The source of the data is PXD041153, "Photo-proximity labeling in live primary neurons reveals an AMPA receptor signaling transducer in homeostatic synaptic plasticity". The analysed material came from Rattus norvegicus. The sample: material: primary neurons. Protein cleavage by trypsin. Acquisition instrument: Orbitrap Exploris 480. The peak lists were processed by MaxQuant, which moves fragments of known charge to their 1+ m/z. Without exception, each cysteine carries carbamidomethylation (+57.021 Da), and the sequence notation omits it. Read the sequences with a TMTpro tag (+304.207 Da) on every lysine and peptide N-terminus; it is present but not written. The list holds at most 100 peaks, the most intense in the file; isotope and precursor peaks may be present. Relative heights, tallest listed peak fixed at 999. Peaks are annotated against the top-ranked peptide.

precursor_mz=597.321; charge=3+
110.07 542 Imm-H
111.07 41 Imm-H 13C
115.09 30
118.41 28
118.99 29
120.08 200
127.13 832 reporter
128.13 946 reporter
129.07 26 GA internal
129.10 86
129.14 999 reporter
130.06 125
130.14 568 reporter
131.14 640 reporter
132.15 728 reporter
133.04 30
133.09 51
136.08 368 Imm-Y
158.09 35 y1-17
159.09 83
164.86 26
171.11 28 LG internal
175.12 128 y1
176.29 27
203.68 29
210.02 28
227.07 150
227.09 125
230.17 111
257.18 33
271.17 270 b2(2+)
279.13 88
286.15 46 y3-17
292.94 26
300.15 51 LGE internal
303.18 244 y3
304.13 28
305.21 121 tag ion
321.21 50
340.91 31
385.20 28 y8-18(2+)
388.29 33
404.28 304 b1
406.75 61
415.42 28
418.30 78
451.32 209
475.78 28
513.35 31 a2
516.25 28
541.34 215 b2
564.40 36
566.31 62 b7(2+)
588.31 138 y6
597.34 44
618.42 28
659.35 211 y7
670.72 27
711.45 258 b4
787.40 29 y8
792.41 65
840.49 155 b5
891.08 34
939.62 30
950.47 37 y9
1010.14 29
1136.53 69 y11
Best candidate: VHLGEYQAAVDGAR (99%)
Modified residues: only the fixed ones; Chemical formula: C72[13C]7H125N21[15N]2O24; Share of listed intensity explained: 79%; Cleavages seen: 10 of 13; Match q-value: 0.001; Protein's organism: Rattus norvegicus; Cleavage: one end was not made by the enzyme; Stretches of unproven order: A9-D11, G12-A13